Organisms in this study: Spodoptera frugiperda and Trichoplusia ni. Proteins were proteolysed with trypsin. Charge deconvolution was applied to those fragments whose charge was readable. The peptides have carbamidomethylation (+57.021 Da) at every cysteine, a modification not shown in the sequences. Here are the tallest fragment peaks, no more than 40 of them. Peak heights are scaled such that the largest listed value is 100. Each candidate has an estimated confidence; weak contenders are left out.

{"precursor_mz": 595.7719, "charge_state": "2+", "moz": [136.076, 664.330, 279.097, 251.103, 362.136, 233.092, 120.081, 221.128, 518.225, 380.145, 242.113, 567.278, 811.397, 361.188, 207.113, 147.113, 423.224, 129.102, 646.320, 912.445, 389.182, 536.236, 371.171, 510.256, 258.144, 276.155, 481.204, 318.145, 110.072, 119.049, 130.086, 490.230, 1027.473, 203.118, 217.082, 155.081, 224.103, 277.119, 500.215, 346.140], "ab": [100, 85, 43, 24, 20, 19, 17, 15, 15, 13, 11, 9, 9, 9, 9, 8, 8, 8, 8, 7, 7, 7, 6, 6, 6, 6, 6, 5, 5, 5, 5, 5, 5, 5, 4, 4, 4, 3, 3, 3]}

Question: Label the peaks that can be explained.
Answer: y1 (147.113), y2 (276.155), y3 (423.224), y4 (510.256), y5 (567.278), y6 (664.330), y7 (811.397), y8 (912.445), y9 (1027.473), b2 (279.097), b3 (380.145), y1-H2O (129.102), y1-NH3 (130.086), y2-H2O (258.144), y6-H2O (646.320), b3-H2O (362.136), a2 (251.103), int(PG) (155.081), int(DT) (217.082), int(PGS-H2O) (224.103), int(PGS) (242.113), int(FE) (277.119), int(FPGS) (389.182), int(PGSFE) (518.225), immonium F (120.081), immonium Y (136.076)

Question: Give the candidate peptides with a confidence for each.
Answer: YDTFPGSFEK
Probability: 99%

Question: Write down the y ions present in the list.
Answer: y1, y2, y3, y4, y5, y6, y7, y8 and y9.

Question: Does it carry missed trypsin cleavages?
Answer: No.